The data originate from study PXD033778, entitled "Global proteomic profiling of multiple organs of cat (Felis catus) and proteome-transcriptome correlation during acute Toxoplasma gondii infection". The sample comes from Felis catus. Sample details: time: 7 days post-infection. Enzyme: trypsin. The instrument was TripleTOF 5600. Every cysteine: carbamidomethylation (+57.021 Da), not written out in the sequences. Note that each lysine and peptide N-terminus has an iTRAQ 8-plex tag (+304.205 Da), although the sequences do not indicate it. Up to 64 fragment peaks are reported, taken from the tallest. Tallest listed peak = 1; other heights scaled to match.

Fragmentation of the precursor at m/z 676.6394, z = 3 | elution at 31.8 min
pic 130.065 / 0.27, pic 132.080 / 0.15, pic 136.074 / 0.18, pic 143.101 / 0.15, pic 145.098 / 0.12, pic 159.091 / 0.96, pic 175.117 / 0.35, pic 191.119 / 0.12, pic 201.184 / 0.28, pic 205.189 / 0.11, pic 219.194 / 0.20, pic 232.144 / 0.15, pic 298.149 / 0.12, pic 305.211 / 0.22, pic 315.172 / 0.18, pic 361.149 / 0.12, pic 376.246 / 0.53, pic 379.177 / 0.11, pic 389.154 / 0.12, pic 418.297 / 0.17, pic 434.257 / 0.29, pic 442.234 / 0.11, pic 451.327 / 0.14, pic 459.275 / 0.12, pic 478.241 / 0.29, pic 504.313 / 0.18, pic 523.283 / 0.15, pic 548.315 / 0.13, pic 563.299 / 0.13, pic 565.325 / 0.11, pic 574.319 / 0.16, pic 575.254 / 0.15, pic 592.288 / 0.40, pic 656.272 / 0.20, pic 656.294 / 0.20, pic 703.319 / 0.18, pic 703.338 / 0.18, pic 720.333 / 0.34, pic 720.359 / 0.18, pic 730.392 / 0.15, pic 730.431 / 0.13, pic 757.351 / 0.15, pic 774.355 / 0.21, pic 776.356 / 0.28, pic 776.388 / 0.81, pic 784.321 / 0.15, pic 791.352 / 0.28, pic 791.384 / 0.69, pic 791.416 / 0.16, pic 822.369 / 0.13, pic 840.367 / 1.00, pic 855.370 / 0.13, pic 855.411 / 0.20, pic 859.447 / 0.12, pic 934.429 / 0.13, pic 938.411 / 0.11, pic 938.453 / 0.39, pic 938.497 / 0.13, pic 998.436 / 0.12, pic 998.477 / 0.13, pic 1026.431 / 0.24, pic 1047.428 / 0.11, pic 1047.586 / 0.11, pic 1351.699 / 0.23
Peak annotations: 175.117 (y1), 232.144 (y2), 379.177 (y3), 656.272 (y5), 784.321 (y6), 855.370 (y7), 376.246 (b1), 523.283 (b2), 840.367 (b5), 1026.431 (b6), 315.172 (y3-64), 720.333 (y6-64), 822.369 (b5-18), 136.074 (imm. Y), 159.091 (imm. W), 305.211 (cleaved tag)
Proposed sequence: AM[+15.9949]DSDWFAQNYM[+15.9949]GR
Probability: 0.90
Could also be: -
PTMs: oxidation on M2 and oxidation on M12
Explained intensity: 35%
Bonds covered: 10 of 13
Source protein: Trifunctional enzyme subunit beta, mitochondrial (HADHB, A0ABI7XL76)
Position in protein: 427-440
Measured neutral mass: 2026.896 Da
Order taken from the database: D3-D5, N10-Y11